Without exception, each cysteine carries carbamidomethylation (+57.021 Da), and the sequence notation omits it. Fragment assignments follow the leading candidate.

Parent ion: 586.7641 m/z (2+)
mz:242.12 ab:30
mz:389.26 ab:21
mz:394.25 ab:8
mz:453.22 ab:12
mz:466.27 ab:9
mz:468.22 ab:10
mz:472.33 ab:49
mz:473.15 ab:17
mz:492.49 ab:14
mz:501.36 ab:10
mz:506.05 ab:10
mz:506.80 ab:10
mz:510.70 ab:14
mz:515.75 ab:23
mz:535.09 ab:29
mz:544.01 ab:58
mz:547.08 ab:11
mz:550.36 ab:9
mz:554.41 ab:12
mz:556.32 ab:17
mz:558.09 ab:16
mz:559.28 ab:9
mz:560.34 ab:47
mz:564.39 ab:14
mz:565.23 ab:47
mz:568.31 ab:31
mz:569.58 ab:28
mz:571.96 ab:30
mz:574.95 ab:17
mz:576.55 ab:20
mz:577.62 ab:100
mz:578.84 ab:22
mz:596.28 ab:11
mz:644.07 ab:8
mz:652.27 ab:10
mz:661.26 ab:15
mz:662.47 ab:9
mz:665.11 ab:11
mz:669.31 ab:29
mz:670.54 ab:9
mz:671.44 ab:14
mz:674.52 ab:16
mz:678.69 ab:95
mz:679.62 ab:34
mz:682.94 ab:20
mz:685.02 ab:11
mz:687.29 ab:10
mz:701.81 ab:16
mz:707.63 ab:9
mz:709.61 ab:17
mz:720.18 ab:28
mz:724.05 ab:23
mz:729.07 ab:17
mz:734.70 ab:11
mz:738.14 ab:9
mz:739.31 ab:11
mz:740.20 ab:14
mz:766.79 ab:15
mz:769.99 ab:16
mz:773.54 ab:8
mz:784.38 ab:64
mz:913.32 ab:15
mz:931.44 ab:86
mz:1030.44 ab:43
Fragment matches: 453.22 = y_3 +YDR, 554.41 = y_4 +T, 669.31 = y_5 +D, 784.38 = y_6 +D, 931.44 = y_7 +F, 466.27 = y_7++, 1030.44 = y_8 +V, 515.75 = y_8++, 242.12 = b_2 +[Carbamyl]-VV, 389.26 = b_3 +F, 652.27 = y_5-NH3, 577.62 = p-H2O++
Candidates, best first: {"[Carbamyl]-VVFDDTYDR": "80%"}

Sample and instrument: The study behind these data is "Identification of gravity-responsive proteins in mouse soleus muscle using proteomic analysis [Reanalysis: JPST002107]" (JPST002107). The sample originates from Mus musculus. Digested with trypsin. Peptides were fragmented with CID and the spectra were recorded on LTQ Orbitrap Elite. Fragments were measured at unit resolution, so match them within 0.5 m/z.